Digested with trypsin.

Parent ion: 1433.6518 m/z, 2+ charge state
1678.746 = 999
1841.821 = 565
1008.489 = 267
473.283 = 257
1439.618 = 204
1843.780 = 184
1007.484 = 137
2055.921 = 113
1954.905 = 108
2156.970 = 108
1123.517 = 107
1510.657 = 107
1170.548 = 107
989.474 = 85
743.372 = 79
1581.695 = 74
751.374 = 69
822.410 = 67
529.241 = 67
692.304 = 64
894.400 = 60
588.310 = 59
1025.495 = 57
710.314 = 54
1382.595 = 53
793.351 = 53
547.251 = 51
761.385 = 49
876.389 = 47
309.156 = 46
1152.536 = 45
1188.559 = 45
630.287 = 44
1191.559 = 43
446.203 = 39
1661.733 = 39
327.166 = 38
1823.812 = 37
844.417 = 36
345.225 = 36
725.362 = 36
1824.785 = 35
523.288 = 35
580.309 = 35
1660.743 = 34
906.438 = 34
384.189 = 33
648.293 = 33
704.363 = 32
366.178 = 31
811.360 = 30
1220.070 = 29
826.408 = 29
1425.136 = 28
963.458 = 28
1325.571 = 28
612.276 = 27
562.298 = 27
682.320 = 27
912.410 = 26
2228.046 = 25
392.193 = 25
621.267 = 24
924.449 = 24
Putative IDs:
1) YTYGPGATTIYPAAGGSDDWAYDQGIR, 0.99
Elemental formula: C129H180N32O43
Monoisotopic mass: 2865.2882 Da
Explained intensity: 73%
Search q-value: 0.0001
Protein: Carboxypeptidase B (CPB1, P15086)
Order not shown by the fragments: Y1-Y3, P5-A7, S17-D18, G25-R27
Peak assignments:
1678.746 = 999 y16
1841.821 = 565 y17
1008.489 = 267 y8
473.283 = 257 y4
1439.618 = 204 y13
1843.780 = 184 unknown
1007.484 = 137 b10-H2O
2055.921 = 113 unknown
1954.905 = 108 y18
2156.970 = 108 unknown
1123.517 = 107 y9
1510.657 = 107 y14
1170.548 = 107 b11-H2O
989.474 = 85 unknown
743.372 = 79 unknown
1581.695 = 74 y15
751.374 = 69 y6
822.410 = 67 y7
529.241 = 67 unknown
692.304 = 64 b7-H2O
894.400 = 60 b9-H2O
588.310 = 59 y5
1025.495 = 57 b10
710.314 = 54 b7
1382.595 = 53 y12
793.351 = 53 b8-H2O
547.251 = 51 unknown
761.385 = 49 unknown
876.389 = 47 unknown
309.156 = 46 unknown
1152.536 = 45 unknown
1188.559 = 45 b11
630.287 = 44 unknown
1191.559 = 43 y23++
446.203 = 39 unknown
1661.733 = 39 y16-NH3
327.166 = 38 internal PGAT
1823.812 = 37 y17-H2O
844.417 = 36 unknown
345.225 = 36 y3
725.362 = 36 unknown
1824.785 = 35 y17-NH3
523.288 = 35 unknown
580.309 = 35 unknown
1660.743 = 34 y16-H2O
906.438 = 34 unknown
384.189 = 33 unknown
648.293 = 33 unknown
704.363 = 32 unknown
366.178 = 31 unknown
811.360 = 30 b8
1220.070 = 29 y24++
826.408 = 29 unknown
1425.136 = 28 parent-NH3++
963.458 = 28 unknown
1325.571 = 28 y11
612.276 = 27 unknown
562.298 = 27 unknown
682.320 = 27 a7
912.410 = 26 b9
2228.046 = 25 unknown
392.193 = 25 unknown
621.267 = 24 b6-H2O
924.449 = 24 unknown